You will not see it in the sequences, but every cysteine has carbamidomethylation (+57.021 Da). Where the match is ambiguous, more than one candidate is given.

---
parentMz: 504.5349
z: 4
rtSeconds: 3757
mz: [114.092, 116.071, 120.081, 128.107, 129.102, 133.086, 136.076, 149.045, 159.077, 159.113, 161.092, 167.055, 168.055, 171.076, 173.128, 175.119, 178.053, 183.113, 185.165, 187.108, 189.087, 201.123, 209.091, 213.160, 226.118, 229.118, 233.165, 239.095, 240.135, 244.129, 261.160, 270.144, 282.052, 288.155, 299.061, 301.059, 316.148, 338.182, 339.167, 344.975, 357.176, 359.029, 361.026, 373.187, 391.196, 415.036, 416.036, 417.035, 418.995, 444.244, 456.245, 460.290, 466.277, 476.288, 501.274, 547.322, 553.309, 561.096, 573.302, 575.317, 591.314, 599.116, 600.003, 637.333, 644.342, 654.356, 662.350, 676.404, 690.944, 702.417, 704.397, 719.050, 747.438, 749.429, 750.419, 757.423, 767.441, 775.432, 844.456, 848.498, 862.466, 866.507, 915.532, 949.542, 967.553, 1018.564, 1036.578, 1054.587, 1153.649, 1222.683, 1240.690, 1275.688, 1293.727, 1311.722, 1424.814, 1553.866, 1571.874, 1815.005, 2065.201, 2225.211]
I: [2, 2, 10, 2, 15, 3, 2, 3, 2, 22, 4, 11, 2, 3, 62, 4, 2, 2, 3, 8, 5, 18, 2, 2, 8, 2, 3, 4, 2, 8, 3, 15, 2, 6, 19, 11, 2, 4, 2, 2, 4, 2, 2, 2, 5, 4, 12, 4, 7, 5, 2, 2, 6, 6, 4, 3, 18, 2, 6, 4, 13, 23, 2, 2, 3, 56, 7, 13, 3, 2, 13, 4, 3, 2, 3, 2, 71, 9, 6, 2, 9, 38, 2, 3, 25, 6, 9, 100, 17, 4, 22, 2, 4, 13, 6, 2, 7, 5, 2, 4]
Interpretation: SLDKFLASVSTVLTSKYR (low, 50%) or SLDKFIASVSTVLTSKYR (low, 50%)
I/L variants: identical fragment masses.
Observed mass: 2014.110 Da
Fragment assignments, taking the likeliest candidate: 120.081 -> immonium F, 136.076 -> immonium Y, 159.077 -> internal-AS, 159.113 -> internal-SV-CO, 161.092 -> internal-ST-CO, 171.076 -> internal-ST-H2O, 173.128 -> a2, 175.119 -> y1, 183.113 -> b2-H2O, 185.165 -> internal-VL-CO, 187.108 -> internal-SV, 189.087 -> internal-ST, 201.123 -> b2, 213.160 -> internal-VL, 229.118 -> internal-LD, 233.165 -> internal-FL-CO, 244.129 -> internal-DK, 261.160 -> internal-FL, 288.155 -> a3, 316.148 -> b3, 338.182 -> y2, 391.196 -> internal-DKF, 444.244 -> b4, 460.290 -> internal-KFLA, 466.277 -> y3, 553.309 -> y4, 573.302 -> b5-H2O, 575.317 -> b11++, 591.314 -> b5, 637.333 -> y5-NH3, 654.356 -> y5, 676.404 -> a6, 704.397 -> b6, 747.438 -> a7, 749.429 -> y6-H2O, 750.419 -> y6-NH3, 757.423 -> b7-H2O, 767.441 -> y6, 775.432 -> b7, 844.456 -> b8-H2O, 848.498 -> y7-H2O, 862.466 -> b8, 866.507 -> y7, 949.542 -> y8-H2O, 967.553 -> y8, 1036.578 -> y9-H2O, 1054.587 -> y9, 1153.649 -> y10, 1222.683 -> y11-H2O, 1240.690 -> y11, 1293.727 -> y12-H2O, 1311.722 -> y12, 1424.814 -> y13, 1553.866 -> y14-H2O, 1571.874 -> y14, 1815.005 -> y16

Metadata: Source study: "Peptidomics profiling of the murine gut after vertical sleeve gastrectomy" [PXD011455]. The specimen is from Mus musculus. Conditions of this sample: extract: 80% acetonitrile supernatant, HLB solid phase extraction, reduced and alkylated peptides. Was there a digestion step? No, the peptides were measured without protease treatment. Acquired on Q Exactive.